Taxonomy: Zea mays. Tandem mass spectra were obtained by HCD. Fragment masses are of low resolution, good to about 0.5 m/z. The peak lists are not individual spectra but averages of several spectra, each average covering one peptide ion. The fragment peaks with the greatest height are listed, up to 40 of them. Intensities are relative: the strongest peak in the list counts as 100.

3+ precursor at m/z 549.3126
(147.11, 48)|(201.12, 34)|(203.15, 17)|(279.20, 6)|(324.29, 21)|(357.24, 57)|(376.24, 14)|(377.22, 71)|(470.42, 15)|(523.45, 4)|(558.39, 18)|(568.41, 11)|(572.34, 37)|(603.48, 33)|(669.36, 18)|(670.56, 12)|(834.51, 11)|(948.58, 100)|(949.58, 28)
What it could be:
1) KFVPLLDDDIIVMK - 90%
Modified residues: none
Share of listed intensity explained: 63%
Order taken from the database: K1-L6, V12-M13
Annotated peaks:
147.11 → y1
357.24 → b3-H2O
377.22 → y3
568.41 → b5-NH3
603.48 → y5
948.58 → y8
949.58 → y8 isotope